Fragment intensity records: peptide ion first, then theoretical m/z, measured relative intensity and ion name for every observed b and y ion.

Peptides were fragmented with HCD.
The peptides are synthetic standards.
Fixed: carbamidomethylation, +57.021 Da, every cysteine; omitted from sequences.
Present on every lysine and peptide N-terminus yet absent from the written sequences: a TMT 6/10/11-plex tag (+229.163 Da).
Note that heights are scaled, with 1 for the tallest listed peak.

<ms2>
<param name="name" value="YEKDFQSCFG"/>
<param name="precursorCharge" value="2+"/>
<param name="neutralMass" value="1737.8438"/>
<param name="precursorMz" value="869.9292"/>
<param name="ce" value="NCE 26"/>
<MZ>223.1077 383.1384 393.2336 470.1704 522.2761 571.3184 598.2290 635.3476 678.8636 758.8790 832.4131 879.5340 994.5610 1141.6294 1217.5823 1269.6880 1346.6249 1356.7200 1516.7506</MZ>
<intensity>0.030 0.070 0.080 0.050 0.110 0.110 0.020 0.590 0.330 1.000 0.820 0.050 0.220 0.050 0.090 0.120 0.080 0.060 0.010</intensity>
<assignment>"y2" "y3" "b1" "y4" "b2" "b5^2" "y5" "b6^2" "b7^2" "b8^2" "b9^2" "b3" "b4" "b5" "y8" "b6" "y9" "b7" "b8"</assignment>
</ms2>

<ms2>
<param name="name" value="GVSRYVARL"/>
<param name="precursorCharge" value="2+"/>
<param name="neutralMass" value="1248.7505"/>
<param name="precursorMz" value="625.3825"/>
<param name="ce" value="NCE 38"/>
<MZ>287.1917 288.2030 315.2003 386.2601 481.7847 482.2903 559.8352 621.3719 629.3932 962.5621</MZ>
<intensity>0.083 0.042 0.042 0.083 0.083 0.083 1.000 0.083 0.042 0.125</intensity>
<assignment>"b1" "y2" "b4^2" "b2" "b7^2" "y8^2" "b8^2" "y5" "b4" "b7"</assignment>
</ms2>

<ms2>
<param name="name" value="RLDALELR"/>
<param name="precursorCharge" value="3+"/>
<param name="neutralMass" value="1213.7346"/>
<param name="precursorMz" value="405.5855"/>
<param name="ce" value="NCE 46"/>
<MZ>175.1190 193.6393 250.1813 288.2030 307.6948 343.2133 386.2713 399.7554 417.2456 464.2767 499.3554 530.3297 601.3668 614.3823 685.4194 716.3937 829.4778</MZ>
<intensity>0.550 0.260 0.020 0.400 1.000 0.100 0.060 0.030 0.110 0.010 0.020 0.060 0.090 0.110 0.050 0.030 0.020</intensity>
<assignment>"y1" "b1^2" "b2^2" "y2" "b3^2" "b4^2" "b1" "b5^2" "y3" "b6^2" "b2" "y4" "y5" "b3" "b4" "y6" "y7"</assignment>
</ms2>

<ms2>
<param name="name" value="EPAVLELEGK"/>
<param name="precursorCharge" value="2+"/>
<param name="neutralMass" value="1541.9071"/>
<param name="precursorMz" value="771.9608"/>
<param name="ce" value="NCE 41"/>
<MZ>359.2128 376.2757 433.2972 456.2656 527.3027 544.3317 562.3398 626.3711 675.4238 739.4551 804.4664 868.4977 917.5505 1016.6190 1110.6244 1184.7089</MZ>
<intensity>1.000 0.460 0.610 0.180 0.450 0.060 0.310 0.390 0.430 0.160 0.230 0.230 0.240 0.080 0.050 0.230</intensity>
<assignment>"b1" "y1" "y2" "b2" "b3" "y8^2" "y3" "b4" "y4" "b5" "y5" "b6" "y6" "y7" "b8" "y9"</assignment>
</ms2>

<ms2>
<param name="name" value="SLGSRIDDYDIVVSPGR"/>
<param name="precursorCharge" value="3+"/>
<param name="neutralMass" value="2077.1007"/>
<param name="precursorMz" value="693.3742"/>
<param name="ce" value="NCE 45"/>
<MZ>165.1002 175.1190 232.1404 317.2022 329.1932 365.7241 416.2252 430.2863 479.7796 487.3078 515.2936 537.2931 574.3398 614.3621 618.8247 676.3382 727.4461 730.4409 732.8802 782.4144 842.4730 952.5018 958.5519 1005.5364 1073.5789 1120.5634 1235.5902 1348.6743 1351.6691</MZ>
<intensity>0.010 0.470 0.030 0.170 0.200 0.090 0.210 0.140 0.220 0.190 0.190 0.350 0.140 0.160 0.020 1.000 0.330 0.040 0.090 0.050 0.070 0.020 0.040 0.140 0.050 0.080 0.060 0.040 0.100</intensity>
<assignment>"y3^2" "y1" "y2" "b1" "y3" "b5^2" "y4" "b2" "b7^2" "b3" "y5" "b8^2" "b4" "y6" "b9^2" "b10^2" "y7" "b5" "b11^2" "b12^2" "y8" "b16^2" "b7" "y9" "b8" "y10" "y11" "y12" "b10"</assignment>
</ms2>

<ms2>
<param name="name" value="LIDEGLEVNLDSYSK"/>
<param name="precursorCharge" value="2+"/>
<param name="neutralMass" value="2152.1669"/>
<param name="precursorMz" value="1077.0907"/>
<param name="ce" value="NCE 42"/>
<MZ>343.2543 376.2757 456.3383 463.3078 571.3653 626.3711 700.4079 713.4031 757.4293 828.4301 870.5134 941.5141 999.5560 1055.5570 1098.6244 1154.6255 1212.6674 1440.7783</MZ>
<intensity>1.000 0.300 0.240 0.300 0.590 0.090 0.150 0.250 0.240 0.070 0.120 0.040 0.180 0.040 0.030 0.020 0.030 0.010</intensity>
<assignment>"b1" "y1" "b2" "y2" "b3" "y3" "b4" "y4" "b5" "y5" "b6" "y6" "b7" "y7" "b8" "y8" "b9" "b11"</assignment>
</ms2>

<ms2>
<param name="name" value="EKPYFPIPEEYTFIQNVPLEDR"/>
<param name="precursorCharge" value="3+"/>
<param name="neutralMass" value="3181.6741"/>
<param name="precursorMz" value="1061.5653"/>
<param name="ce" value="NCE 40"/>
<MZ>175.1190 290.1459 358.7390 359.2128 407.2654 419.1885 488.7970 562.3312 610.8576 629.3253 667.3997 716.4707 728.3937 780.4473 813.5234 842.4366 844.9686 970.4952 976.5868 1083.5793 1123.6552 1220.7080 1230.6477 1331.6954 1333.7920 1494.7587 1623.8013 1849.8967</MZ>
<intensity>0.440 0.210 0.190 0.140 0.070 0.040 0.560 1.000 0.170 0.430 0.210 0.430 0.110 0.040 0.080 0.110 0.030 0.210 0.240 0.160 0.370 0.030 0.130 0.090 0.130 0.070 0.040 0.120</intensity>
<assignment>"y1" "y2" "b2^2" "b1" "b3^2" "y3" "b4^2" "b5^2" "b6^2" "y5" "b7^2" "b2" "y6" "b9^2" "b3" "y7" "b10^2" "y8" "b4" "y9" "b5" "b6" "y10" "y11" "b7" "y12" "y13" "y15"</assignment>
</ms2>

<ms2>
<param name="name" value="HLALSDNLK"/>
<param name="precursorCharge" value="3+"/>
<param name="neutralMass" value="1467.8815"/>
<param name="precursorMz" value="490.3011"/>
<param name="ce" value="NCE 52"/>
<MZ>184.1182 240.6602 276.1788 367.2291 376.2757 480.3132 489.3598 551.3503 603.4027 664.4344</MZ>
<intensity>0.060 0.050 0.030 1.000 0.340 0.310 0.070 0.180 0.020 0.010</intensity>
<assignment>"b1^2" "b2^2" "b3^2" "b1" "y1" "b2" "y2" "b3" "y3" "b4"</assignment>
</ms2>

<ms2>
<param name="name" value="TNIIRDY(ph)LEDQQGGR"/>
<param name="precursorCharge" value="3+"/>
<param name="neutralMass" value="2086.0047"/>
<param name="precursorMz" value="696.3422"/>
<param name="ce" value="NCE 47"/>
<MZ>175.1190 232.1404 289.1619 331.2179 417.2205 445.2608 471.7821 545.2791 558.3448 593.2969 649.8390 660.3060 671.4290 714.3603 771.8738 789.3486 902.4326</MZ>
<intensity>0.860 0.080 0.240 0.230 0.100 1.000 0.290 0.630 0.670 0.080 0.110 0.210 0.210 0.160 0.190 0.180 0.110</intensity>
<assignment>"y1" "y2" "y3" "b1" "y4" "b2" "b6^2" "y5" "b3" "b7^2" "b8^2" "y6" "b4" "b9^2" "b10^2" "y7" "y8"</assignment>
</ms2>